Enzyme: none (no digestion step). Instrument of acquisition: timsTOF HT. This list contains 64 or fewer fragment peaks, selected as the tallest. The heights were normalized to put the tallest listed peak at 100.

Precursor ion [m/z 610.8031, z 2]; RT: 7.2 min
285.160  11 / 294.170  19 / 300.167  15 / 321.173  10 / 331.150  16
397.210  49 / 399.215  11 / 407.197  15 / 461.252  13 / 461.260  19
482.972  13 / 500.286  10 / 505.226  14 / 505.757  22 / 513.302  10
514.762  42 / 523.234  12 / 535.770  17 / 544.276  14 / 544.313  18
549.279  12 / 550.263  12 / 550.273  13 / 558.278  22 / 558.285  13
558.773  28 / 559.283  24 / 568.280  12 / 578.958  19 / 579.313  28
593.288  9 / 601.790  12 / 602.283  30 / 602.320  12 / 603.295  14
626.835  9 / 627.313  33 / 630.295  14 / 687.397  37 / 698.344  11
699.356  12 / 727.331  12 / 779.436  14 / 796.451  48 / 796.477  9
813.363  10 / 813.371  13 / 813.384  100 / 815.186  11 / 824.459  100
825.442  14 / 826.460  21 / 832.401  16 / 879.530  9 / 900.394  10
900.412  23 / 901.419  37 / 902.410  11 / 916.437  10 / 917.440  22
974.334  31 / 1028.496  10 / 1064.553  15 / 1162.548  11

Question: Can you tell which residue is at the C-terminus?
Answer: S (serine).

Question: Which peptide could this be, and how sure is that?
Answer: RHFWADSKSS
Est. probability: 90%
Not ruled out: none found

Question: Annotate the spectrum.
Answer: 294.170 (b2), 321.173 (y3), 407.197 (b6^2+), 505.226 (y5-18), 505.757 (b8-18^2+), 514.762 (b8^2+), 523.234 (y5), 558.278 (b9^2+), 601.790 (p-18^2+), 602.283 (p-17^2+), 627.313 (b4), 698.344 (b5), 813.384 (b6), 900.412 (b7), 1028.496 (b8)

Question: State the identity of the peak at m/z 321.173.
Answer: m/z 321.173 is identified as y3, representing the last 3 residues (KSS), charge 1+.

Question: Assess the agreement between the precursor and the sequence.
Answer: The error is +14.9 ppm, given a calculated m/z of 610.7940.

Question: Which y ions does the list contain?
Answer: y3 and y5.

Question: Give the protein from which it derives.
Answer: Cytochrome b5 type B (Cyb5b, Q9CQX2), residues 137 to 146.